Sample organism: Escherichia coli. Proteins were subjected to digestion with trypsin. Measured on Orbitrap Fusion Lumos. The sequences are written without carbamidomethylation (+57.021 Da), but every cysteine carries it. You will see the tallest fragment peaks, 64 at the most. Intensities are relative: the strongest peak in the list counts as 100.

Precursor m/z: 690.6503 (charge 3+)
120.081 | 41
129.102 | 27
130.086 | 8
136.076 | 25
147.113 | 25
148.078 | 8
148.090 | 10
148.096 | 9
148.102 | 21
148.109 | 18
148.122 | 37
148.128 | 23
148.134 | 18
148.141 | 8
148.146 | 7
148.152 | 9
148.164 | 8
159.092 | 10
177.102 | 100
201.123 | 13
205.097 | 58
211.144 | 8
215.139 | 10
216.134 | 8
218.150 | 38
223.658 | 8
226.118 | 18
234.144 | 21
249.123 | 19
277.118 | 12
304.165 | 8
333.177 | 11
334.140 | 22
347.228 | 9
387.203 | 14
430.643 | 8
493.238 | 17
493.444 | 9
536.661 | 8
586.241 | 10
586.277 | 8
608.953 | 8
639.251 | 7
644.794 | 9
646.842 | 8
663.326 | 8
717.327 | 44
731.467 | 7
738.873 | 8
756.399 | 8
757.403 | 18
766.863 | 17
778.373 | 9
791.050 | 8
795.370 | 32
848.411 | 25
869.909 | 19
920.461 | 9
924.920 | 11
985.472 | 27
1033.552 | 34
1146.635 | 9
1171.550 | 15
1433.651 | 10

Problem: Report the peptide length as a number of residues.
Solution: Residues: 19.

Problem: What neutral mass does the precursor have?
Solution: Computed: 2068.929 Da. Method: (m/z − 1.00728) × 3.

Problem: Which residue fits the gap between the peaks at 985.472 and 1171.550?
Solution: Here the gap is 186.078, a match for tryptophan (W) with its residue mass of 186.079.

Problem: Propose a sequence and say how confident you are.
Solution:
#1 GFEFGVFDWHANGTATDAK 0.99

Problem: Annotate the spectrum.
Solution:
mz,ion
120.08,imm(F)
129.10,y1-H2O
130.09,y1-NH3
147.11,y1
159.09,imm(W)
177.10,a2
201.12,y2-NH3
205.10,b2
218.15,y2
249.12,internal-FE-CO
277.12,internal-FE
304.17,internal-FGV
333.18,y3
334.14,b3
493.24,y10(2+)
586.24,internal-FDWH
586.28,y11(2+)
663.33,y7
717.33,y13(2+)
766.86,y14(2+)
795.37,y15(2+)
848.41,y9
924.92,y17-NH3(2+)
985.47,y10
1171.55,y11
1433.65,y13

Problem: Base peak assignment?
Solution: Identity of m/z 177.102: a2 - the first 2 residues (GF), charge 1+, minus CO.

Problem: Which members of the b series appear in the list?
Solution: b2 and b3.